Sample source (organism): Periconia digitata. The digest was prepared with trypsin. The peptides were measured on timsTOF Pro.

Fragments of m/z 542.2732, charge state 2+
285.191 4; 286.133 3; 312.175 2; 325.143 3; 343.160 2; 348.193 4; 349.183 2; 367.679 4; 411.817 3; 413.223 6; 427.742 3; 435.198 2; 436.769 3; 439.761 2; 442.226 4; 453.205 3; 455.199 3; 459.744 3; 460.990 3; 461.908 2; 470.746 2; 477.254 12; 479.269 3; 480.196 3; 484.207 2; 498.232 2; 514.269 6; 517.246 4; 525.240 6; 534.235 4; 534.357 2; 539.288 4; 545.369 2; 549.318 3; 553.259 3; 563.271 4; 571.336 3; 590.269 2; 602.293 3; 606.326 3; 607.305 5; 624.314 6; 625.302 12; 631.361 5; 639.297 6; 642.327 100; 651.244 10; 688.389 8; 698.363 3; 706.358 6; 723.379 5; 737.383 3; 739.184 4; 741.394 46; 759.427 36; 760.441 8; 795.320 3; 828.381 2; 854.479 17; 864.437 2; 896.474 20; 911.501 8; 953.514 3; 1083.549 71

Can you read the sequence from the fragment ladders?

The precursor, m/z 542.2732 with charge state 2+, has neutral mass 1082.532 Da.

Here is the y series, read from the C-terminus and starting from water plus a proton (19.018):
y2 312.175: +293.157 = tentatively H + R, order unknown
y3 413.223: +101.048 = T
y4 514.269: +101.046 = T
y5 642.327: +128.058 = Q
y6 741.394: +99.067 = V
y7 854.479: +113.085 = L/I
y8 911.501: +57.022 = G
Going from the last y ion to the whole peptide (MH+): 172.04 = tentatively D + G, order unknown

b series (read from the N-terminus; start 1.007, a proton):
b? 343.160: +342.153 = a gap (residues unknown)
b? 442.226: +99.066 = V

These singly charged ions give only part of the sequence: {172.04}GLVQTT{293.157}. L stands for leucine or isoleucine, which have the same mass.

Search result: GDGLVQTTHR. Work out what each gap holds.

GD weighs 172.048, for the gap of 172.04.
HR weighs 293.160, for the gap of 293.157.
The whole peptide comes to 1082.547 Da, against 1082.532 measured.

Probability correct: 0.99
Ions assigned: 312.175 [y2] | 343.160 [b4] | 413.223 [y3] | 427.742 [y7 2+] | 442.226 [b5] | 514.269 [y4] | 553.259 [b6-NH3] | 624.314 [y5-H2O] | 625.302 [y5-NH3] | 642.327 [y5] | 723.379 [y6-H2O] | 741.394 [y6] | 854.479 [y7] | 911.501 [y8] | 1083.549 [precursor]